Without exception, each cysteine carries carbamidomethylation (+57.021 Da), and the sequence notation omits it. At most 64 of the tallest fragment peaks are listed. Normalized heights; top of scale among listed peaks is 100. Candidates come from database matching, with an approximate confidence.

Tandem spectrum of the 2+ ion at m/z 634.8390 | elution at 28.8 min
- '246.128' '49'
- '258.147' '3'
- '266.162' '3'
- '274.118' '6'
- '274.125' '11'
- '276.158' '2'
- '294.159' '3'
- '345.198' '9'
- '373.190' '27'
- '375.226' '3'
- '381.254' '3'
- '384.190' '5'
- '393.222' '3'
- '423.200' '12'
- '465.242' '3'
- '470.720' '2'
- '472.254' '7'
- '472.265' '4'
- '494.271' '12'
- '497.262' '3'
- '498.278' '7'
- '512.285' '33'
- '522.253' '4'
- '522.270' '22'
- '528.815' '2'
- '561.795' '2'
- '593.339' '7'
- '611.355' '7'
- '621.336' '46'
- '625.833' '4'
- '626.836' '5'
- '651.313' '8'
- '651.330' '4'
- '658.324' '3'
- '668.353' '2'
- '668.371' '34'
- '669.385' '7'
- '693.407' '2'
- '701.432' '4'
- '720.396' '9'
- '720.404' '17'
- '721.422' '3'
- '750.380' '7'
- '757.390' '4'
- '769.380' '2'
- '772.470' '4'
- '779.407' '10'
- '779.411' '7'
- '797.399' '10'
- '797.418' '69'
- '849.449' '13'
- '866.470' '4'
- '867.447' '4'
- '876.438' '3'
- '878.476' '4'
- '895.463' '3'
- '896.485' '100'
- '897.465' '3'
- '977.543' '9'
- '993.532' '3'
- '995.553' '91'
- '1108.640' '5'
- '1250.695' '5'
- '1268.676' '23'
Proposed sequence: CIVVEGVHVEK, probability 99%
Elemental formula: C55H93N15O17S | Precursor error: +3.1 ppm | Matched intensity: 71% | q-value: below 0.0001 | Order taken from the database: none
Fragment annotation: a2 246.128 | y2-H2O 258.147 | b2 274.125 | y2 276.158 | int. GVH 294.159 | a3 345.198 | b3 373.190 | y3 375.226 | int. EGVH 423.200 | b4 472.254 | y4-H2O 494.271 | b9++ 497.262 | y9++ 498.278 | y4 512.285 | b10++ 561.795 | y5-H2O 593.339 | y5 611.355 | precursor-H2O++ 625.833 | b6 658.324 | y6 668.371 | b7 757.390 | y7-H2O 779.407 | y7 797.418 | b8-H2O 876.438 | y8-H2O 878.476 | y8 896.485 | y9-H2O 977.543 | b9 993.532 | y9 995.553 | y10 1108.640 | precursor 1268.676

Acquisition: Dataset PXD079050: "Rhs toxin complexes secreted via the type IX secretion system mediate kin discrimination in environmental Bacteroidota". Species sampled: Chryseobacterium nematophagum. Sample conditions: material: culture supernatant (secreted proteins); time: overnight culture; extract: TCA precipitation. Protein digestion was performed with trypsin. The mass spectrometer used for acquisition was timsTOF HT.